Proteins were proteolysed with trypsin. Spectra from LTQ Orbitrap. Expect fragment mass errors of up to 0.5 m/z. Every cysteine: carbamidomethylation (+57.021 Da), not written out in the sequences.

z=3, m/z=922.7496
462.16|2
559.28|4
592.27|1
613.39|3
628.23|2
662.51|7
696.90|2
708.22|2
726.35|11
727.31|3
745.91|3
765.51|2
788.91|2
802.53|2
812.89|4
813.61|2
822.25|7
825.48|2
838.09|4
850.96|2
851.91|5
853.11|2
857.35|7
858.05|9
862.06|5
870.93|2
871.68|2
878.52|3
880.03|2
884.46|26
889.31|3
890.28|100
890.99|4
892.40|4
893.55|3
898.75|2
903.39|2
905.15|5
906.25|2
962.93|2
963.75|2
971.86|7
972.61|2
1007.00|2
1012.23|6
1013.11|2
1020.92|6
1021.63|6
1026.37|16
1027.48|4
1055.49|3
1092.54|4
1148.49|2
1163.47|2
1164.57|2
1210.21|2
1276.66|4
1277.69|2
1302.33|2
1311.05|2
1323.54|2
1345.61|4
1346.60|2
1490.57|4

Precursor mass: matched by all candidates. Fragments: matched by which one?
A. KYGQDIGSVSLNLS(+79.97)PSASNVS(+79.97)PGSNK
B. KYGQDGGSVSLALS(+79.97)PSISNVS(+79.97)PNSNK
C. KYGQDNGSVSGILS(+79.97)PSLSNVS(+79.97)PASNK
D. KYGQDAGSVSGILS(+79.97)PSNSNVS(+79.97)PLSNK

Candidate B, KYGQDGGSVSLALS(+79.97)PSISNVS(+79.97)PNSNK.

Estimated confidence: good
What each peak is: y5 559.28, y6 726.35, y9 1026.37, y13 1490.57, y13^2 745.91, y15^2 838.09, b9 892.40, b11 1092.54, b12 1163.47, b13 1276.66, b20^2 1020.92, y12-98^2 613.39, y15-98^2 788.91, b14-98 1345.61, b17-18^2 862.06, b21-98^2 1055.49, parent-98^3 890.28, y9 13C 1027.48, b12 13C 1164.57, b13 13C 1277.69, b14-98 13C 1346.60